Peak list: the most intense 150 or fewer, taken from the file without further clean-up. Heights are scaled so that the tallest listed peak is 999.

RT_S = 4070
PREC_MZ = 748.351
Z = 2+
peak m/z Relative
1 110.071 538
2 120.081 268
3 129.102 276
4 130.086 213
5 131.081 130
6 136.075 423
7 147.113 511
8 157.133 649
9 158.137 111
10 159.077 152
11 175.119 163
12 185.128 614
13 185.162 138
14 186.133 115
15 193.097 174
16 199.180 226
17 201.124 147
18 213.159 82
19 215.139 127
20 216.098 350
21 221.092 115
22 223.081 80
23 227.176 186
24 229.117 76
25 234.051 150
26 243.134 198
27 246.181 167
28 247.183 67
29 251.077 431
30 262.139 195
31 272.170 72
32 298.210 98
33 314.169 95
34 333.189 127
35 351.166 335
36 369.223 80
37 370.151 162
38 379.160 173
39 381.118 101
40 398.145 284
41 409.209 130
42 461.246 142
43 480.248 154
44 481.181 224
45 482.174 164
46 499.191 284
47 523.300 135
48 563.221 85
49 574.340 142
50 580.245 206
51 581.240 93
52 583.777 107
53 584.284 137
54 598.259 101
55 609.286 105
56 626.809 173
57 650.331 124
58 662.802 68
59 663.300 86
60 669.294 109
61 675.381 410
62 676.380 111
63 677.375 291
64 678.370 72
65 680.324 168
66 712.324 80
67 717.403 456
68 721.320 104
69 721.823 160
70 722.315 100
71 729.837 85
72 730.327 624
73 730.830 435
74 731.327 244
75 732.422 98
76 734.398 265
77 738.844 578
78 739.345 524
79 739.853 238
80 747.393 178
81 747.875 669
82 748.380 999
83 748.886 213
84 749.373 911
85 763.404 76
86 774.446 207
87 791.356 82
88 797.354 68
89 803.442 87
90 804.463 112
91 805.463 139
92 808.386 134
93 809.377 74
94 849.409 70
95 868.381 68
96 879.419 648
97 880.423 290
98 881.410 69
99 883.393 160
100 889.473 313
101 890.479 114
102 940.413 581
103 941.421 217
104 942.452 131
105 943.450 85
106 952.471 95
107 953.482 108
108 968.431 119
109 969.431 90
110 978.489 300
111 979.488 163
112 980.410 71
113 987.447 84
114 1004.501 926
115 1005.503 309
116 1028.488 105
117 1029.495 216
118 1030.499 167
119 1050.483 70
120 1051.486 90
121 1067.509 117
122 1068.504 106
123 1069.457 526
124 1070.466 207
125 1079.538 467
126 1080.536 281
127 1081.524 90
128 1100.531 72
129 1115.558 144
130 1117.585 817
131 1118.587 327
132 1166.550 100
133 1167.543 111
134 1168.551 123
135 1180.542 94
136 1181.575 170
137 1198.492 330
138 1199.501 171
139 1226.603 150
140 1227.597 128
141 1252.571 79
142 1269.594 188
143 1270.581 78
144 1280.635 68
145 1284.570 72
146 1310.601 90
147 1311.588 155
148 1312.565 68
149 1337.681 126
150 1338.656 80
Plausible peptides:
1) LALEEGC(mmts)GPGPGPPR [very likely]
PTMs: methylthio (MMTS) blocking on C7
Formula: C63H102N18O20S2
Theoretical neutral mass: 1494.6959 Da
Share of listed intensity explained: 16%
Backbone bonds with an ion: 11 of 14
Protein: E3 ubiquitin-protein ligase TRIM47 (Trim47, A6HKU0)
Residues: 345-359
Precursor neutral mass: 1494.687 Da
Annotation:
a2	157.13
a2 13C	158.14
y1	175.12
b2	185.13
b2 13C	186.13
y2	272.17
b3	298.21
y3	369.22
y5	523.30
y7	677.38
y8	734.40
y9	883.39
y10	940.41
y10 13C	941.42
y11	1069.46
y11 13C	1070.47
y12	1198.49
y12 13C	1199.50
y13	1311.59

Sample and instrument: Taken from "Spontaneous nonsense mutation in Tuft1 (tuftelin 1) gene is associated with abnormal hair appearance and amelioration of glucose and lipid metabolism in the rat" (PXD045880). Sample species: Rattus norvegicus. For digestion, trypsin was used. The instrument in this experiment was Orbitrap Exploris 480; ions were fragmented by HCD.